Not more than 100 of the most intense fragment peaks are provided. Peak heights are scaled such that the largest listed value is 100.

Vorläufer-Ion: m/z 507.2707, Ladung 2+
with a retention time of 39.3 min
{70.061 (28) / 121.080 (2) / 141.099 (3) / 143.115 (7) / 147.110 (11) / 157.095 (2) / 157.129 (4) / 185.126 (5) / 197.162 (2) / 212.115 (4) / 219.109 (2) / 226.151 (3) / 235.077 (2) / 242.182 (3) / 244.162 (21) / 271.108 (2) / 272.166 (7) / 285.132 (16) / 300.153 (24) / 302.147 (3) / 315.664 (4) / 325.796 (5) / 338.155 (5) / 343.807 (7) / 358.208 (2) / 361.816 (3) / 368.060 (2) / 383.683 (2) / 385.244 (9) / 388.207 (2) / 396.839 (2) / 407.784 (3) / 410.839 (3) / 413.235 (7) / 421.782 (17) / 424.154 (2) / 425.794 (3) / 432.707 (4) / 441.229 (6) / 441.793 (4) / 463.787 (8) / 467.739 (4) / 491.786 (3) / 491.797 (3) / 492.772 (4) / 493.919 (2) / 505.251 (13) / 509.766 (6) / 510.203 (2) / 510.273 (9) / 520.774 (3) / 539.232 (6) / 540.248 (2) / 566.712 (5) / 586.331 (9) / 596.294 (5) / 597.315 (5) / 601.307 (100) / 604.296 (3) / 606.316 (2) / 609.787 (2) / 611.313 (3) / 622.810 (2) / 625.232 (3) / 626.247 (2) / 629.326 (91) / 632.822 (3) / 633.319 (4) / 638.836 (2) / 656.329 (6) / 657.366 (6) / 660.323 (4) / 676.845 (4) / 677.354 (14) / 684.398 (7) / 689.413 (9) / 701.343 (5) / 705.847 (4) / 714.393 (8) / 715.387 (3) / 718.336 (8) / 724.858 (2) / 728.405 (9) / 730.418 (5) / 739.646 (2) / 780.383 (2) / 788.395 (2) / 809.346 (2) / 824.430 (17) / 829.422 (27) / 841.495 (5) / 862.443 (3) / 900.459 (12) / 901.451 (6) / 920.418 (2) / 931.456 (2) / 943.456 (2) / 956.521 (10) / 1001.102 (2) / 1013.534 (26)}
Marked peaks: 185.126 = b(2); 300.153 = b(3); 385.244 = a(4); 413.235 = b(4); 601.307 = y(5); 606.316 = b(6)-H2O; 714.393 = y(6); 829.422 = y(7); 900.459 = y(8); 1013.534 = p
Candidate sequences:
1) IADIPNTNR (prob. 90%)
Modified residues: none | Formula: C42H72N14O15 | Theoretical neutral mass: 1012.5302 Da | Error: -3.3 ppm | Cleavages seen: 4 of 8 | Precursor neutral mass: 1012.527 Da

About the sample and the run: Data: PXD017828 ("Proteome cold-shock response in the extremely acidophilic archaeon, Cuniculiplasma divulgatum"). Species of origin: Cuniculiplasma divulgatum. Conditions of this sample: strain: S5 (JCM 30642T); material: cells; medium: modified DSMZ medium 88. Protein cleavage by trypsin.